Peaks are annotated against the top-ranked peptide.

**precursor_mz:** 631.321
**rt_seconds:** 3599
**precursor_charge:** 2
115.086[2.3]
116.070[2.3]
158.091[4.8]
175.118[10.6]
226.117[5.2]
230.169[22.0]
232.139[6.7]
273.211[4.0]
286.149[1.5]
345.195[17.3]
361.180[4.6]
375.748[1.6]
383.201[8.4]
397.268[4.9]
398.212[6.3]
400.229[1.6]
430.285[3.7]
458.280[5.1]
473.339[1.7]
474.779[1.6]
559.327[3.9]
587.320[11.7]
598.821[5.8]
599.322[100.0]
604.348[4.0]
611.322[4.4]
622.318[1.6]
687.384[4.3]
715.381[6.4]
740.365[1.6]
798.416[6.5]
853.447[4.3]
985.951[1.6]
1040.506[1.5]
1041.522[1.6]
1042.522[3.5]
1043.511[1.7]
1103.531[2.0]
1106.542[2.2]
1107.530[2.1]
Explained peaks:
m/z 175.12: y1 +R
m/z 400.23: y3 +PQ
m/z 345.20: b1 +(+229.16)-D
m/z 458.28: b2 +L
m/z 587.32: b3 +E
m/z 715.38: b4 +Q
m/z 158.09: y1-NH3
m/z 286.15: y2-NH3
m/z 383.20: y3-NH3
m/z 611.32: y5-CH4SO
m/z 740.37: y6-CH4SO
m/z 853.45: y7-CH4SO
m/z 798.42: b5-CH4SO
m/z 430.29: a2
m/z 559.33: a3
m/z 687.38: a4
m/z 599.32: precursor-CH4SO++
m/z 622.32: precursor-H2O++
m/z 230.17: whole tag
Best hit: (+229.16)-DLEQM(+15.99)PQR - confident
Modifications: a TMT 6/10/11-plex tag on the N-terminus and oxidation on M5 | Calculated monoisotopic mass: 1260.6335 Da | Matched intensity: 77% | Observed mass: 1260.627 Da

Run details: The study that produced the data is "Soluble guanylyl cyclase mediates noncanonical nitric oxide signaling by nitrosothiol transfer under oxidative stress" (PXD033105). The study covers Mus musculus and Rattus norvegicus. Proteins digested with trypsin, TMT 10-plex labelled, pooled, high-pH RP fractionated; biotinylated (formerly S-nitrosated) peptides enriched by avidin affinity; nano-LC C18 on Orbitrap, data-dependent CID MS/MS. The proteins were cleaved with trypsin. Source instrument: Q Exactive HF.